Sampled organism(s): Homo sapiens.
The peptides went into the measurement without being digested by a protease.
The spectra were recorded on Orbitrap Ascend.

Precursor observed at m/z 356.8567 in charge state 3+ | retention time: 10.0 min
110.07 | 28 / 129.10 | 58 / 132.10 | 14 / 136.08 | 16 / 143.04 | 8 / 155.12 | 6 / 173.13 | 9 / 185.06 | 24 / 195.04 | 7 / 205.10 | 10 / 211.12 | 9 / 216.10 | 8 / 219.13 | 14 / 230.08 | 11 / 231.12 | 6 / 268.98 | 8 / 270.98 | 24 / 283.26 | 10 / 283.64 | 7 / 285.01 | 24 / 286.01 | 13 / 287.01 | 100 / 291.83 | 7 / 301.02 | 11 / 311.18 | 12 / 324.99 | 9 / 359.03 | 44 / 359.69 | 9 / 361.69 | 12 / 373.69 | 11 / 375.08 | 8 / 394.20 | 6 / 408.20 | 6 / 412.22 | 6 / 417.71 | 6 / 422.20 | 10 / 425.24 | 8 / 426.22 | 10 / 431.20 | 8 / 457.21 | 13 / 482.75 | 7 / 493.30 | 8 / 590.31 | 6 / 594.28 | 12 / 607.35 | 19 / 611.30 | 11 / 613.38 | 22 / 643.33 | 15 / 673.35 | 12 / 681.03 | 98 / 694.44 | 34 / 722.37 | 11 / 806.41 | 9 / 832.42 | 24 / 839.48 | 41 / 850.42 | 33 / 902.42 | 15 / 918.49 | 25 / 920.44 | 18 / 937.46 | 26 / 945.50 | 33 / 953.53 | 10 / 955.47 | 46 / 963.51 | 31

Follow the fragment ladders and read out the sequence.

Precursor record: m/z 356.8567 | charge 3+ | neutral mass 1067.548 Da.

y-ion series, C-terminus onward, starting at 19.018 (water plus a proton):
y1 132.10: +113.08 = L/I
y2 219.13: +87.03 = S
y? 839.48: +620.35 = an unassigned stretch
y? 953.53: +114.05 = N
How far from the last y ion to MH+? 115.03 = D

Here is the b series, read from the N-terminus and starting from a proton (1.007):
b2 230.08: +229.07 = maybe D + N; order not shown
b4 457.21: +227.13 = maybe A + R, or L/I + N, or Q + V; order not shown
b5 594.28: +137.07 = H
b6 722.37: +128.09 = K
b7 850.42: +128.05 = Q
b8 937.46: +87.04 = S
Delta (MH+ - H2O - last b): 113.08 = L/I

These singly charged ions give only part of the sequence: DN{227.13}HKQSL. I and L are not distinguished.

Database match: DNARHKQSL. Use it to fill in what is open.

The gap of 227.13 is AR, calculated 227.138.
Its calculated mass is 1067.547 Da, and the precursor gives 1067.548.

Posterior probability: 99%
Assigned peaks: y1 at 132.10, y2 at 219.13, y7 at 839.48, y8 at 953.53, b2 at 230.08, b4 at 457.21, b5 at 594.28, b6 at 722.37, b6++ at 361.69, b7 at 850.42, b8 at 937.46, b7-H2O at 832.42, b8-NH3 at 920.44, int(ARHK) at 493.30, Imm-H at 110.07